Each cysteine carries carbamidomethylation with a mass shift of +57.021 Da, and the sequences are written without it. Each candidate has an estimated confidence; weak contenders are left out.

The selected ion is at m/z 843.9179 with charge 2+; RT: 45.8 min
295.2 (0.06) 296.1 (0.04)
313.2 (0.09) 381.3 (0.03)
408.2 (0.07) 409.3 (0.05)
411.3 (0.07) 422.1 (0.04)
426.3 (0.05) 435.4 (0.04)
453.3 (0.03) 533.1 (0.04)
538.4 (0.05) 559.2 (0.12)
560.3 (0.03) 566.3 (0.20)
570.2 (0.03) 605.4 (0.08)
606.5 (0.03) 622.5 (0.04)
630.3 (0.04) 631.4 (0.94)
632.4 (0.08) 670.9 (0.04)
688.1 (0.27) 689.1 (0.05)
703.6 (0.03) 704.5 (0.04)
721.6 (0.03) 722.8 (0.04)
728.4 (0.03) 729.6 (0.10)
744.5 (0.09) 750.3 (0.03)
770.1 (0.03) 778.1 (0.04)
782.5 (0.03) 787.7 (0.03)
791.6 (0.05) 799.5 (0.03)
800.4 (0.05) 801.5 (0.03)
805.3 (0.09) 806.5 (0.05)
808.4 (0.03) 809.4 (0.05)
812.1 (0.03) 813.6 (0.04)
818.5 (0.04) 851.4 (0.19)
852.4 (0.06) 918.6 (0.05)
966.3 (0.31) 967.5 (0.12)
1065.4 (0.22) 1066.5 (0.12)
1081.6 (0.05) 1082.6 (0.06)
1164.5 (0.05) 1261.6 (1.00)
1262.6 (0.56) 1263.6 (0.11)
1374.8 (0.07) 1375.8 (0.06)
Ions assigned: 422.1 -> y3 +CSR | 559.2 -> y4 +H | 851.4 -> y6 +YE | 966.3 -> y7 +D | 1065.4 -> y8 +V | 1164.5 -> y9 +V | 1261.6 -> y10 +P | 631.4 -> y10(2+) | 1374.8 -> y11 +L | 688.1 -> y11(2+) | 744.5 -> y12(2+) +L | 313.2 -> b3 +QAL | 426.3 -> b4 +L | 295.2 -> b3-H2O | 408.2 -> b4-H2O | 605.4 -> b6-NH3 | 703.6 -> b7-H2O | 704.5 -> b7-NH3 | 818.5 -> b8-H2O | 560.3 -> y4 isotope | 606.5 -> b6-NH3 isotope | 852.4 -> y6 isotope | 967.5 -> y7 isotope | 1066.5 -> y8 isotope | 1262.6 -> y10 isotope | 1375.8 -> y11 isotope
Possible sequences:
  QALLPVVDYEHCSR (confidence 99%)
Theoretical neutral mass: 1685.8195 Da
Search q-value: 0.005
Observed mass: 1685.821 Da
Residues whose order the peaks leave open: Q1-A2, Y9-E10, C12-R14

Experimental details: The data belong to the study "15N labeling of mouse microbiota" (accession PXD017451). Sample details: organism: Mus musculus gut microbiota; material: stool; treatment: 15N-labelled diet; mixture: labelled sample plus unlabelled day 0 reference. Proteins were cut into peptides with trypsin. Acquisition details: instrument LTQ Orbitrap Elite, fragmentation CID. Fragment tolerance: 0.5 m/z.